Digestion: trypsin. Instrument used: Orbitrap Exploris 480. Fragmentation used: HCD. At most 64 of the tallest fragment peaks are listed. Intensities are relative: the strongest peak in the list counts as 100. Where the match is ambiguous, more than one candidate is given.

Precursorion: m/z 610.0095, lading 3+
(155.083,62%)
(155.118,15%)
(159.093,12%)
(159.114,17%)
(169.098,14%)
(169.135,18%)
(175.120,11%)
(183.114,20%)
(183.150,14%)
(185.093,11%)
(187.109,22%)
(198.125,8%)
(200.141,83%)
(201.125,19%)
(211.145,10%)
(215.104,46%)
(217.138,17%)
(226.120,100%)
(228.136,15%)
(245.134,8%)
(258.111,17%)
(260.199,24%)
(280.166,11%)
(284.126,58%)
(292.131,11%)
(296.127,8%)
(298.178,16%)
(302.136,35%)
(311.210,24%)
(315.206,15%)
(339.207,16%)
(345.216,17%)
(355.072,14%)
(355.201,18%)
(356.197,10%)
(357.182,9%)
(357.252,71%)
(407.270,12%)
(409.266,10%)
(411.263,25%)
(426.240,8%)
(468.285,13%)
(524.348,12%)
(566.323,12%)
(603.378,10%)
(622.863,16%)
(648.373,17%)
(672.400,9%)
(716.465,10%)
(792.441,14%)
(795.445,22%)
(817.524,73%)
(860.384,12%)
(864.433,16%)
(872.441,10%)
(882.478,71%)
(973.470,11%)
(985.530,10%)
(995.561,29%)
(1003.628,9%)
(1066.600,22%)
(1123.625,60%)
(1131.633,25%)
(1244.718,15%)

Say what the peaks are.
a2 200.14, b2 228.14, y2 260.20, b3 356.20, y10^2+ 566.32, y5 603.38, y11^2+ 622.86, y12^2+ 672.40, y6 716.47, y14-NH3^2+ 792.44, y10 1131.63, y11 1244.72

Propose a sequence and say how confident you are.
NLQEVLGDDKLTEILK - 0.99

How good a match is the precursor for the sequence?
Compared with the calculated m/z (610.0069), the error amounts to +4.2 ppm.

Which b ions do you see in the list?
b2 and b3.